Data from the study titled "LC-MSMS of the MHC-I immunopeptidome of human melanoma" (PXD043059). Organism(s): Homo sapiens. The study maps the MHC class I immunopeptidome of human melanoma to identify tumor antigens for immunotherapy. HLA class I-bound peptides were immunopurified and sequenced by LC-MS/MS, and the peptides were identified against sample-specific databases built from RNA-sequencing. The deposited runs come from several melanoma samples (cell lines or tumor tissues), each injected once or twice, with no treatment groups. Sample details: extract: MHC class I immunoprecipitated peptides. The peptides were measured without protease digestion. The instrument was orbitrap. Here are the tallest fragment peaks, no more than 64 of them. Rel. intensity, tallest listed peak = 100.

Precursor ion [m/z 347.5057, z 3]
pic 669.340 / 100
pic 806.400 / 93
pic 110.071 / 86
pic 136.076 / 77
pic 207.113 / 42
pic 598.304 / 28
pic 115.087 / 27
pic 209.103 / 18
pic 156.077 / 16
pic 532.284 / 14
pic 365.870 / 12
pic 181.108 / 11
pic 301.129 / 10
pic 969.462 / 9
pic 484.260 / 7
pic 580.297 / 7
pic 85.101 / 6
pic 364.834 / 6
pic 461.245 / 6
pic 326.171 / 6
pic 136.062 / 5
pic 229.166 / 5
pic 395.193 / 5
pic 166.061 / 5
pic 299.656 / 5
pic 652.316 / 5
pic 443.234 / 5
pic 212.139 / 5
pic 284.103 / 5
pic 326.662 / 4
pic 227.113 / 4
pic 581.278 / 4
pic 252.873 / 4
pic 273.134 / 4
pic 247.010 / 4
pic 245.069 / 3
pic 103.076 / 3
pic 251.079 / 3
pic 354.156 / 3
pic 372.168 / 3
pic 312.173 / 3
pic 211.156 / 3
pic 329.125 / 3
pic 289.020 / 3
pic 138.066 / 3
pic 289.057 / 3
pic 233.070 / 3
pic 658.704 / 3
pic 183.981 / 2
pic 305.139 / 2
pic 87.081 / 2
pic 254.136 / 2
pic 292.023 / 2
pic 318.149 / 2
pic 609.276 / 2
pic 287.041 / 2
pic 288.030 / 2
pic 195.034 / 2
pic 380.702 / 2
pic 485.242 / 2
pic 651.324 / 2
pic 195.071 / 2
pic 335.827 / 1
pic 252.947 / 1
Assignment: AYHANTRAH
Match probability: 0.99
Modified residues: none | Molecular formula: C44H65N17O13 | Monoisotopic mass: 1039.4948 Da | Matched intensity: 76% | Cleavages seen: 7 of 8 | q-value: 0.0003 | Protein match: Transcription factor 20 (TCF20, Q9UGU0) | Protein's organism: Homo sapiens
Annotation: imm. H = 110.071; imm. Y = 136.076; y1-H2O = 138.066; y1 = 156.077; a2 = 207.113; y2-H2O = 209.103; y2 = 227.113; int. YH-CO = 273.134; y5++ = 299.656; int. YH = 301.129; y6-H2O++ = 326.171; y6-NH3++ = 326.662; b3-H2O = 354.156; b3 = 372.168; y7-NH3++ = 395.193; int. ANTR = 443.234; y4 = 484.260; y5-H2O = 580.297; y5-NH3 = 581.278; y5 = 598.304; y6-H2O = 651.324; y6-NH3 = 652.316; y6 = 669.340; y7 = 806.400; y8 = 969.462